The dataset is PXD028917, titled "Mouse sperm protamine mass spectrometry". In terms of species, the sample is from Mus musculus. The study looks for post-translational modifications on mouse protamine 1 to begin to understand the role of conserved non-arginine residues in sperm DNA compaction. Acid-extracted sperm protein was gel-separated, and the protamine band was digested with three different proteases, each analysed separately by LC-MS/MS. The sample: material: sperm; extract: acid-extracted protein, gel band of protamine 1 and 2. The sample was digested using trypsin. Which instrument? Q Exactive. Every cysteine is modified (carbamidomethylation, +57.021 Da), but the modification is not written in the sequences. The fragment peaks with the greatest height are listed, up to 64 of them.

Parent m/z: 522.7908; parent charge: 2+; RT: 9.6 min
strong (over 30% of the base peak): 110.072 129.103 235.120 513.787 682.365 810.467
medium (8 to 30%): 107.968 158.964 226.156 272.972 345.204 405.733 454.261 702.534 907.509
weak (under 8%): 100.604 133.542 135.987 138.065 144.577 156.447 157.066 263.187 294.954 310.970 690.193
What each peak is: 682.37 -> y6+ | 810.47 -> y7+ | 405.73 -> y7++ | 907.51 -> y8+ | 454.26 -> y8++ | 235.12 -> b2+ | 345.20 -> b3-H2O+ | 513.79 -> p-H2O++ | 226.16 -> internal PK | 110.07 -> imm(H)
Possible identities:
  HPKPSVHSR [leaning, 70%]
Measured neutral mass: 1043.567 Da